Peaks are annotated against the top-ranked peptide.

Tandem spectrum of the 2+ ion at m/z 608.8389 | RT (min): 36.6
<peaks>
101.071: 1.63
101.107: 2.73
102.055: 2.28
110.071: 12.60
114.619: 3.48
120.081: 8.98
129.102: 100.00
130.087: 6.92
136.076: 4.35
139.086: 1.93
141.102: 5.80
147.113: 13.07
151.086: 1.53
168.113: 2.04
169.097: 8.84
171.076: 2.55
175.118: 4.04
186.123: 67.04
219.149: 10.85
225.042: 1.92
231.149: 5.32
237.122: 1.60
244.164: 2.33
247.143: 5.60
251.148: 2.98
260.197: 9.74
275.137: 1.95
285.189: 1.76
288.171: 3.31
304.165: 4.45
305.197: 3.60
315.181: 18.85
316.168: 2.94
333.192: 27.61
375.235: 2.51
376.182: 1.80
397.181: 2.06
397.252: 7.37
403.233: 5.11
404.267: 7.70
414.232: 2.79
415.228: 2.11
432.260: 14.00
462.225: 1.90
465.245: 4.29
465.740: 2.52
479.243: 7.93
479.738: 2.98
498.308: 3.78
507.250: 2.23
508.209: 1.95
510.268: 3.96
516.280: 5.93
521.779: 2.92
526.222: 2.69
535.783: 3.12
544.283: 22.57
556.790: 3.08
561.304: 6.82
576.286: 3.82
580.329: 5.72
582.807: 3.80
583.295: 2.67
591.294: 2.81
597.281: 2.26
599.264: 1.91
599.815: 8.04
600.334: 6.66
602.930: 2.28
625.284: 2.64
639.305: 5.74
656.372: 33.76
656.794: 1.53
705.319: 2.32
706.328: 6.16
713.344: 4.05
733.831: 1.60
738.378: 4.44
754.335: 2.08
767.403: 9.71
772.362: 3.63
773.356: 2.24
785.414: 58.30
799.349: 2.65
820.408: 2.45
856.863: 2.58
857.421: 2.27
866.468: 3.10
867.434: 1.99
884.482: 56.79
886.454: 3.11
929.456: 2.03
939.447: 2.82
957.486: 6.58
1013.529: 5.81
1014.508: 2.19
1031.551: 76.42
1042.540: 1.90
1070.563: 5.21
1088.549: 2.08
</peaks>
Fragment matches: 147.113: y1 +K | 260.197: y2 +L | 397.252: y3 +H | 498.308: y4 +T | 656.372: y6 +GT | 785.414: y7 +E | 884.482: y8 +V | 1031.551: y9 +F | 516.280: y9(2+) | 580.329: y10(2+) +K | 186.123: b2 +GK | 333.192: b3 +F | 432.260: b4 +V | 561.304: b5 +E | 957.486: b9 | 479.243: b9(2+) | 1070.563: b10 +L | 535.783: b10(2+) | 129.102: y1-H2O | 130.087: y1-NH3 | 767.403: y7-H2O | 866.468: y8-H2O | 168.113: b2-H2O | 169.097: b2-NH3 | 315.181: b3-H2O | 316.168: b3-NH3 | 305.197: a3 | 404.267: a4 | 219.149: internal FV-CO | 247.143: internal FV | 251.148: internal HL | 397.181: internal GTTH | 101.107: imm K | 102.055: imm E | 110.071: imm H | 120.081: imm F
Suggested sequence: GKFVEGTTHLK
How sure: 99%
Mods: none
Chemical formula: C55H89N15O16
Monoisotopic mass: 1215.6612 Da
Precursor error: +1.7 ppm
Explained intensity: 74%

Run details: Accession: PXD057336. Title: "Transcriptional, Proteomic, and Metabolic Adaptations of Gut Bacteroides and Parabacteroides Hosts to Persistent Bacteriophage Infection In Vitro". Digestion was done with trypsin. Instrument used: Orbitrap Exploris 480. Fragmentation used: HCD.